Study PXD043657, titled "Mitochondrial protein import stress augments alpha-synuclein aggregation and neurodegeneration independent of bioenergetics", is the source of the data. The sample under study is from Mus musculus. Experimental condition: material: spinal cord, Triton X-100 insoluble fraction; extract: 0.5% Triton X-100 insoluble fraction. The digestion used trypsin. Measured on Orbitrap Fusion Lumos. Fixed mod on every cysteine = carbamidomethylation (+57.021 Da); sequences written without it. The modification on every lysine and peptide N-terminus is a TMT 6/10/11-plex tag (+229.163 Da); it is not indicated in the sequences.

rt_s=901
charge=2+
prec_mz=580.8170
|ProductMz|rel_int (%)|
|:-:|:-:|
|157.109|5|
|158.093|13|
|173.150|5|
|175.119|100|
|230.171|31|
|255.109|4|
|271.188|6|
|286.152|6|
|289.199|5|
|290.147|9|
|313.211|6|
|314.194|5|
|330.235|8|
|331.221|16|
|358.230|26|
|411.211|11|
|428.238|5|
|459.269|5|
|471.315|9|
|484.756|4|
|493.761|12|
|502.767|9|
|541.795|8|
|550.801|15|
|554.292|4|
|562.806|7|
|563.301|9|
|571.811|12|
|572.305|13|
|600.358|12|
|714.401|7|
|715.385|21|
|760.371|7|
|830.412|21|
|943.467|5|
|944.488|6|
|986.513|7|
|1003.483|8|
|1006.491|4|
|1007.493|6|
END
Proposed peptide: QLEDDRR
Probability: 99%
Modifications: only the fixed ones
Chemical formula: C44[13C]4H82N15[15N]O17
Theoretical neutral mass: 1159.6148 Da
Mass error: +4.0 ppm
Cleavages seen: 6 of 6
Species: Mus musculus
Annotation:
157.11  y1-H2O
158.09  y1-NH3
175.12  y1
230.17  tag ion
313.21  y2-H2O
314.19  y2-NH3
330.24  a1
331.22  y2
358.23  b1
428.24  y3-H2O
471.32  b2
484.76  b6-H2O++
493.76  b6++
571.81  precursor-H2O++
572.31  precursor-NH3++
600.36  b3
715.39  b4
830.41  b5
986.51  b6